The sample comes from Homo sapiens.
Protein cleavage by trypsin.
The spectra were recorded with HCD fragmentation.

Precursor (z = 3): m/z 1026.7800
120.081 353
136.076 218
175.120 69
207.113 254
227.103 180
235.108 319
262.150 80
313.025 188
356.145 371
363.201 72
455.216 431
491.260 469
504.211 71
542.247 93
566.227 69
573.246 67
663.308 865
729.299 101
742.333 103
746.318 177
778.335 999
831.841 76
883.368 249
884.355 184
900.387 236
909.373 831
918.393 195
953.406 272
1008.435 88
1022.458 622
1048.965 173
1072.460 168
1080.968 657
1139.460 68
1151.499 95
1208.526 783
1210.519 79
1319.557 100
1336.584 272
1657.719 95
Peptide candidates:
* SFFSNYTAPSATM(ox)SSFQGELMDGDQTSR	near certain
Modifications: oxidation on M13
Precursor error: +5.3 ppm
Bonds covered: 17 of 27
Source protein: E3 ubiquitin-protein ligase RNF34 (RNF34, Q969K3)
Measured neutral mass: 3077.318 Da
Ions assigned: 120.081 -> immonium F, 136.076 -> immonium Y, 175.120 -> y1, 207.113 -> a2, 235.108 -> b2, 262.150 -> y2, 363.201 -> y3, 491.260 -> y4, 504.211 -> PSATM(ox) internal, 566.227 -> b5-NH3, 663.308 -> y6, 729.299 -> b6-NH3, 742.333 -> y13²⁺, 746.318 -> b6, 778.335 -> y7, 900.387 -> b8-H2O, 909.373 -> y8, 918.393 -> b8, 953.406 -> y17²⁺, 1022.458 -> y9, 1048.965 -> y20-CH4SO²⁺, 1072.460 -> y20-NH3²⁺, 1080.968 -> y20²⁺, 1151.499 -> y10, 1208.526 -> y11, 1319.557 -> y12-NH3, 1336.584 -> y12, 1657.719 -> y15